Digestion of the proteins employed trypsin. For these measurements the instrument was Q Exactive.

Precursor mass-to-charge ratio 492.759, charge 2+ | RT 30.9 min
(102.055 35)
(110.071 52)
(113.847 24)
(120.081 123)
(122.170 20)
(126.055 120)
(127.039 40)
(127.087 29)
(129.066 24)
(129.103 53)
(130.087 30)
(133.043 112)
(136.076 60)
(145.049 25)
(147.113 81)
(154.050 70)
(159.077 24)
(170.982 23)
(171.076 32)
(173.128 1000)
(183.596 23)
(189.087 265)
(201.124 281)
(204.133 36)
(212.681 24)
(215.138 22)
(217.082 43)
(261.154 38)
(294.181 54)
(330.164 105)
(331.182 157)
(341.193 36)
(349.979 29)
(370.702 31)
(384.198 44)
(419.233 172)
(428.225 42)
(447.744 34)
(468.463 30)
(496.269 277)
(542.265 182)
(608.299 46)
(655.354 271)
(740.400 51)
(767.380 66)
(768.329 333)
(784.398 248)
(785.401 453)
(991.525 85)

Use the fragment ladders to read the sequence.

The neutral mass is 983.503 Da for the 2+ precursor at m/z 492.759.

y ladder, read from the C-terminal end, beginning with water plus a proton (19.018):
y1 147.113: +128.095 = K
y2 204.133: +57.020 = G
y3 341.193: +137.060 = H
y4 428.225: +87.032 = S
y5 542.265: +114.040 = N
y6 655.354: +113.089 = L/I
y7 784.398: +129.044 = E
Step from the last y ion to MH+: 200.11 = possibly L/I + S, or T + V (order not shown)

b series, N-terminal end first, starting from the mass of a proton (1.007):
b2 201.124: +200.117 = possibly L/I + S, or T + V (order not shown)
b3 330.164: +129.040 = E

From these steps alone: (200.117 Da)ELNSHGK. Each L may be isoleucine.

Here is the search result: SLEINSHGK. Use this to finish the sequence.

- SL: calculated 200.116, observed 200.117
Total: 983.504 Da calculated, 983.503 Da from the precursor.

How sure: 99%
Explained peaks:
E immonium	102.06
H immonium	110.07
y1-18	129.10
y1-17	130.09
y1	147.11
a2	173.13
b2	201.12
y2	204.13
b3	330.16
y3	341.19
y4	428.23
y5	542.27
y6	655.35
y7-17	767.38
y7	784.40